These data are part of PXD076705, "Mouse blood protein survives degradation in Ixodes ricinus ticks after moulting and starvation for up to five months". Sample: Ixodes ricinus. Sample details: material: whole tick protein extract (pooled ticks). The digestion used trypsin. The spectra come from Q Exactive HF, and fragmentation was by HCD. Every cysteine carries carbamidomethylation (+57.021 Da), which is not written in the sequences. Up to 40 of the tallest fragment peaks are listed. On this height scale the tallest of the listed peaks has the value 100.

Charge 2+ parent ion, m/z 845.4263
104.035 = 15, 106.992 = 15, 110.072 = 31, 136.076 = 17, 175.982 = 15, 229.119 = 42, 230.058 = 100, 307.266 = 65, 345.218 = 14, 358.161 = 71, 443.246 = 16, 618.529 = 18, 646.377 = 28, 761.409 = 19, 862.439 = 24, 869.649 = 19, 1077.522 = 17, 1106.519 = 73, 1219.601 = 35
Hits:
  IDEIIDETDGIMVAR (firm)
Modifications: none | Calculated mass: 1688.8291 Da | Error: +5.3 ppm | Precursor neutral mass: 1688.838 Da | Stretches of unproven order: I1-D2, D6-E7, G10-M12, V13-R15
Annotation: 229.119: b2 | 345.218: y3 | 358.161: b3 | 646.377: y6 | 761.409: y7 | 862.439: y8 | 1106.519: y10 | 1219.601: y11